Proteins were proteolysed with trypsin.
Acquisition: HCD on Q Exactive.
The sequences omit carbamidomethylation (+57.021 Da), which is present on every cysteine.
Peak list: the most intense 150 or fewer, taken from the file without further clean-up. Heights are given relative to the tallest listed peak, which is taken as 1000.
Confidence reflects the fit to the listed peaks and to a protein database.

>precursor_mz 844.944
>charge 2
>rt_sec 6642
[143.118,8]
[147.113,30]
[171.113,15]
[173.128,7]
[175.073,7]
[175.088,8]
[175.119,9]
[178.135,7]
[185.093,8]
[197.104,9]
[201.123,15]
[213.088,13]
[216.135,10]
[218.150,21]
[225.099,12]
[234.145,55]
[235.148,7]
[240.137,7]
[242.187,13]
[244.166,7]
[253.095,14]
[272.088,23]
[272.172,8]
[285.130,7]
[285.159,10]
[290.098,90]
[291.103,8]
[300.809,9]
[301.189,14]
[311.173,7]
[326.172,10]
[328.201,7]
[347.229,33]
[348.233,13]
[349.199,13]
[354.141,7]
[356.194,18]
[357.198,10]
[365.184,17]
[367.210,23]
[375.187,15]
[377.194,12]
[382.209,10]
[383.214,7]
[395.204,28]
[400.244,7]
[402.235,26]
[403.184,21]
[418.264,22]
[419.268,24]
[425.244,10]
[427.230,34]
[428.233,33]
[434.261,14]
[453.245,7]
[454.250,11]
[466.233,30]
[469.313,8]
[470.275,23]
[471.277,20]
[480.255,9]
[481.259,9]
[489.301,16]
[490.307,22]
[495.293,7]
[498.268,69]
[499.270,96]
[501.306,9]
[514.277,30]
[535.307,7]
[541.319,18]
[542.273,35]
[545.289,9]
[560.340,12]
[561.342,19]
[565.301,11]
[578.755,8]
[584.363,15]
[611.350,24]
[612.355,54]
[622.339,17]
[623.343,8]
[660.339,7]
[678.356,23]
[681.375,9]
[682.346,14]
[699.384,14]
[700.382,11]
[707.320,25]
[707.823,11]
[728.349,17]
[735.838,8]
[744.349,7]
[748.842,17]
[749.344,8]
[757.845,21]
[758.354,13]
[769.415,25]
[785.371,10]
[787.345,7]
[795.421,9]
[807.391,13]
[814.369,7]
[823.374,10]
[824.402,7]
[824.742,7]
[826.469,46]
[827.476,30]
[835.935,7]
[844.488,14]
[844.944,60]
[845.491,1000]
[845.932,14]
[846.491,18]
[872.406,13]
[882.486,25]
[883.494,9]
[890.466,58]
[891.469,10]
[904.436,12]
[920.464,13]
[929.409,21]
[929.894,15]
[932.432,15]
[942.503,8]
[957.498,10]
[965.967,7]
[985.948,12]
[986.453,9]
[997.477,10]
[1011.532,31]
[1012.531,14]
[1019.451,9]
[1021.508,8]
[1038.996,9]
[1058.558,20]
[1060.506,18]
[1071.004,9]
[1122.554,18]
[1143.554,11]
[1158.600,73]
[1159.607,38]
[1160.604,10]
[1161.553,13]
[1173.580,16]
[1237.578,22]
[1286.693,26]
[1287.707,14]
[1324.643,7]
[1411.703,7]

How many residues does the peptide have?
Residues: 15.

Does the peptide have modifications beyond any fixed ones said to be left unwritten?
No, none.

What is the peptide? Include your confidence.
SSDLKFEIFSTSISK
Confidence: 99%

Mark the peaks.
y1 (147.113), b2 (175.073), y2-H2O (216.135), y2 (234.145), y2 iso1 (235.148), b3-H2O (272.088), b3 (290.098), b3 iso1 (291.103), y3 (347.229), y3 iso1 (348.233), a4 (375.187), b4 (403.184), y4 (434.261), y5 (535.307), y6 (622.339), y6 iso1 (623.343), b6-H2O (660.339), b6 (678.356), y7 (769.415), b7 (807.391), p-H2O(2+) (835.935), p(2+) (844.944), y8 (882.486), y8 iso1 (883.494), b8 (920.464), y9 (1011.532), y9 iso1 (1012.531), y10 (1158.600), y10 iso1 (1159.607), y10 iso2 (1160.604), y11 (1286.693), y11 iso1 (1287.707), b12-H2O (1324.643)

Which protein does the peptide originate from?
UDP-glucuronosyltransferase 2B2 (Ugt2b, P08541), residues 69 to 83 (other genes whose proteins hold it: 2).

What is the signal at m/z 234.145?
What appears at m/z 234.145 is y2, namely the last 2 residues (SK), charge 1+.

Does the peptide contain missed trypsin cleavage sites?
1 (after K5).

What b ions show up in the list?
b2, b3, b4, b6, b7 and b8.